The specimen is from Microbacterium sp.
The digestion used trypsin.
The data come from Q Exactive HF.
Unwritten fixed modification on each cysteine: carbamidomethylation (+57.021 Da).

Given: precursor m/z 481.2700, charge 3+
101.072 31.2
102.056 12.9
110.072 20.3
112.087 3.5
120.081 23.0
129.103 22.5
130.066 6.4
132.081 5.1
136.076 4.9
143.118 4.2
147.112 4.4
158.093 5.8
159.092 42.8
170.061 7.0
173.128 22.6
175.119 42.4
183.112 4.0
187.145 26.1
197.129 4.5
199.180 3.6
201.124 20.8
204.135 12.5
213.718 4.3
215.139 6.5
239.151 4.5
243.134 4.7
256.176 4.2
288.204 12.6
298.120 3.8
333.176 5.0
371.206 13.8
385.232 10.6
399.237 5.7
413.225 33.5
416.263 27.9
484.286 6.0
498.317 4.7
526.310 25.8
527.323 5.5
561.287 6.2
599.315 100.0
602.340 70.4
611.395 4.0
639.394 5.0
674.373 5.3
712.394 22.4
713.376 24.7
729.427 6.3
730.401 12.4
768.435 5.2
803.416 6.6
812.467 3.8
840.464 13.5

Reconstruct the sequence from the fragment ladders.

For precursor m/z 481.2700 and charge 3+: neutral mass 1440.788 Da.

y series read C-terminus first; origin at water plus a proton (19.018):
y1 175.119: +156.101 = R
y2 288.204: +113.085 = L/I
y3 416.263: +128.059 = Q
y4 602.340: +186.077 = W
y5 730.401: +128.061 = Q
What remains between the final y ion and the whole peptide (MH+)? 711.39 = a stretch of undetermined residues

From the N-terminus, the b series, with one proton (1.007) as its origin:
b2 256.176: +255.169 = possibly R + V
b3 371.206: +115.030 = D
b4 484.286: +113.080 = L/I
b5 599.315: +115.029 = D
b6 712.394: +113.079 = L/I
b7 840.464: +128.070 = Q

That gives (255.169 Da)DLDLQWQLR; these steps do not settle the rest. Leu and Ile weigh the same, so both are written L.

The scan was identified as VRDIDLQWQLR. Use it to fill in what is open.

VR accounts for the 255.169 gap (calc. 255.170).
The peptide's calculated mass is 1440.784 Da.

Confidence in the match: high
Peak annotations: 101.072 Imm-Q | 112.087 Imm-R-NH3 | 120.081 b2-NH3++ | 158.093 y1-NH3+ | 159.092 Imm-W | 175.119 y1+ | 239.151 b2-NH3+ | 256.176 b2+ | 288.204 y2+ | 371.206 b3+ | 399.237 y3-NH3+ | 416.263 y3+ | 484.286 b4+ | 599.315 b5+ | 602.340 y4+ | 712.394 b6+ | 713.376 y5-NH3+ | 730.401 y5+ | 812.467 a7+ | 840.464 b7+
Looks chimeric with: RANALLELDIEGK (3+, m/z 481.27): 147.112 y1+ | 204.135 y2+ | 333.176 y3+ | 413.225 b4+ | 526.310 b5+ | 561.287 y5+ | 639.394 b6+ | 674.373 y6+ | 768.435 b7+ | 803.416 y7+